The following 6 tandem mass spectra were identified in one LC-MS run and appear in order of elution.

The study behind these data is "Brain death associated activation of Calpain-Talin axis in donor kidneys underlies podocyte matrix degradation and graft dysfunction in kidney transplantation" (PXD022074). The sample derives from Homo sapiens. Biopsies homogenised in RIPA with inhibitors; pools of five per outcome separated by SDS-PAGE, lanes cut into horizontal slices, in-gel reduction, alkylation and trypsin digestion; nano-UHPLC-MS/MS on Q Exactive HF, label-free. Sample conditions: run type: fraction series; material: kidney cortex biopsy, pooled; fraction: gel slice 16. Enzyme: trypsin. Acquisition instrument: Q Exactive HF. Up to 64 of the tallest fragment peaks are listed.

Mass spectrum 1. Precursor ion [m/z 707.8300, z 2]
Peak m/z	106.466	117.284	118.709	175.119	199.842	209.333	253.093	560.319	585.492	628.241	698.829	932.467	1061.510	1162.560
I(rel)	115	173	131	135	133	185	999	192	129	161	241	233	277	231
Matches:
  DHTEGLSDKEQR 90%
Chemical formula: C56H91N19O24; Bonds covered: 5 of 11; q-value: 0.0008; Source protein: Methylmalonic aciduria type A protein, mitochondrial (MMAA, Q8IVH4); Location: 73-84; Neutral mass: 1413.645 Da; Order not shown by the fragments: D1-H2, G5-D8, K9-Q11
Annotated peaks: [(175.12, "y1"), (253.09, "b2"), (560.32, "y4"), (698.83, "precursor-H2O 2+"), (932.47, "y8"), (1061.51, "y9"), (1162.56, "y10")]

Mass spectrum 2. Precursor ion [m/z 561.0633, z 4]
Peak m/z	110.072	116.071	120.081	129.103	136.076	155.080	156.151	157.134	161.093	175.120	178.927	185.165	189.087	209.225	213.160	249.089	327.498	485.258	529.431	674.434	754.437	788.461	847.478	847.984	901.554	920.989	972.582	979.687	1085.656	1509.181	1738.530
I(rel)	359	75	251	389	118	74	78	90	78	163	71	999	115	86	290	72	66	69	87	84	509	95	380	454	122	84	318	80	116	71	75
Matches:
  VISTM[Oxidation]SVGIDHLALDEIKKR 90%
Chemical formula: C97H169N27O31S; Bonds covered: 9 of 19; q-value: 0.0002; Source protein: Glyoxylate reductase/hydroxypyruvate reductase (GRHPR, Q9UBQ7); Location: 77-96; Neutral mass: 2240.224 Da; Order not shown by the fragments: V1-I2, S3-T4, S6-V7, G8-H11, D15-K19
Annotated peaks: [(110.07, "Imm-H"), (161.09, "int(ST-CO)"), (175.12, "y1"), (185.17, "a2"), (189.09, "int(ST)"), (213.16, "b2"), (249.09, "int(TM[Oxidation])"), (754.44, "y13 2+"), (788.46, "y6"), (847.48, "y15 2+"), (847.98, "y15 2+ 13C"), (901.55, "y7"), (920.99, "y16 2+"), (972.58, "y8"), (1085.66, "y9")]

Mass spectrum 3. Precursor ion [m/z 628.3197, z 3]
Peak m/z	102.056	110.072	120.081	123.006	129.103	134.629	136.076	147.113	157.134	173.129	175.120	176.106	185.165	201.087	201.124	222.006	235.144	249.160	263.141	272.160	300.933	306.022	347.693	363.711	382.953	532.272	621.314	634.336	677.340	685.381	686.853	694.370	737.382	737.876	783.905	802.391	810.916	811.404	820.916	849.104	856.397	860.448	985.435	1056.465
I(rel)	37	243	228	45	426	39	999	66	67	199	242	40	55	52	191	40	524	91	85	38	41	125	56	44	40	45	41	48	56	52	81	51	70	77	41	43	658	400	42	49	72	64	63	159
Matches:
  YVFTDISYSIPHRER 90%
Chemical formula: C86H127N23O25; Bonds covered: 6 of 14; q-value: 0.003; Source protein: Small ribosomal subunit protein mS22 (MRPS22, P82650); Location: 156-170; Neutral mass: 1881.937 Da; Order not shown by the fragments: D5-I10, P11-E14
Annotated peaks: [(102.06, "Imm-E"), (110.07, "Imm-H"), (120.08, "Imm-F"), (136.08, "Imm-Y"), (173.13, "int(IS-CO)"), (175.12, "y1"), (201.12, "int(IS)"), (235.14, "a2"), (263.14, "b2"), (347.69, "y5 2+"), (686.85, "y11 2+"), (694.37, "y5"), (737.38, "y12 2+"), (810.92, "y13 2+"), (860.45, "y14 2+")]

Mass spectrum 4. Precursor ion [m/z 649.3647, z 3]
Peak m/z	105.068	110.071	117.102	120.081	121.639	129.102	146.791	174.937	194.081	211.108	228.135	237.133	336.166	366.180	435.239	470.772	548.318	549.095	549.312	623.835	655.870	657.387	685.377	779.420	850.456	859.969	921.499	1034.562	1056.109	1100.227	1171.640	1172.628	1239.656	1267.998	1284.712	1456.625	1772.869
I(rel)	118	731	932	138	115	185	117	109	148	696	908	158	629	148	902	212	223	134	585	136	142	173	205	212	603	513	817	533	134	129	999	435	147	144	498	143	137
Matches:
  VQPTHVIHLAAMVGGLFR 90%
Chemical formula: C89H144N26O21S; Bonds covered: 8 of 17; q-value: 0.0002; Source protein: GDP-L-fucose synthase (GFUS, Q13630); Location: 61-78; Neutral mass: 1945.072 Da; Order not shown by the fragments: V1-Q2, P3-V6, M12-V13, G14-R18
Annotated peaks: [(110.07, "Imm-H"), (120.08, "Imm-F"), (211.11, "b2-NH3"), (228.14, "b2"), (237.13, "int(HV)"), (336.17, "int(PTH)"), (548.32, "int(PTHVI)"), (549.31, "y5"), (685.38, "int(PTHVIH)"), (779.42, "y7"), (850.46, "y8"), (859.97, "y16 2+"), (921.50, "y9"), (1034.56, "y10"), (1171.64, "y11"), (1284.71, "y12")]

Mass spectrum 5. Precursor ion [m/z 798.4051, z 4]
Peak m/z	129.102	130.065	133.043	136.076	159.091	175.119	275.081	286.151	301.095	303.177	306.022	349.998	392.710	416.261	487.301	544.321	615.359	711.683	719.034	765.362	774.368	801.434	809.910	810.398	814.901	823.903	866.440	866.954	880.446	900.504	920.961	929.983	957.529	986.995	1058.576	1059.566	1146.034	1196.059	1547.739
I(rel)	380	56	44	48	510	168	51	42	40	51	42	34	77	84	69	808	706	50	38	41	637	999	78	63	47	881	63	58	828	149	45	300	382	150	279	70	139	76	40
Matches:
  KVESFEEVAREGADVIVNC[Carbamidomethyl]TGVWAGALQR 99%
Chemical formula: C138H220N40O45S; Bonds covered: 15 of 28; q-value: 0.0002; Source protein: D-amino-acid oxidase (DAO, P14920); Location: 163-191; Neutral mass: 3189.591 Da; Order not shown by the fragments: K1-D14
Annotated peaks: [(133.04, "Imm-C(cam)"), (159.09, "Imm-W"), (175.12, "y1"), (275.08, "int(NC[Carbamidomethyl])"), (286.15, "y2-NH3"), (303.18, "y2"), (392.71, "y7-NH3 2+"), (416.26, "y3"), (487.30, "y4"), (544.32, "y5"), (615.36, "y6"), (711.68, "b19 3+"), (765.36, "b14-H2O 2+"), (774.37, "b14 2+"), (801.43, "y7"), (814.90, "b15-H2O 2+"), (823.90, "b15 2+"), (880.45, "b16 2+"), (900.50, "y8"), (920.96, "b17-H2O 2+"), (929.98, "b17 2+"), (957.53, "y9"), (987.00, "b18 2+"), (1058.58, "y10"), (1146.03, "b21 2+"), (1547.74, "b14")]

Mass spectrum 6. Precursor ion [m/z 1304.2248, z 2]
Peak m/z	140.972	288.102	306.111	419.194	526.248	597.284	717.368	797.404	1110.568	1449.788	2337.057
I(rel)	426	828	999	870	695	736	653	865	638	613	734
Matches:
  GTM[Oxidation]IVGAATGGILLLLDVVSLAYESK 90%
Chemical formula: C117H199N27O37S; Bonds covered: 7 of 25; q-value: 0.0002; Source protein: Apolipoprotein L2 (APOL2, Q9BQE5); Location: 271-296; Neutral mass: 2606.435 Da; Order not shown by the fragments: G1-M3, V5-A8, T9-L16, D17-V19, S20-L21, Y23-K26
Annotated peaks: [(288.10, "b3-H2O"), (306.11, "b3"), (419.19, "b4"), (526.25, "y4"), (597.28, "y5"), (717.37, "b8"), (797.40, "y7"), (1110.57, "y10")]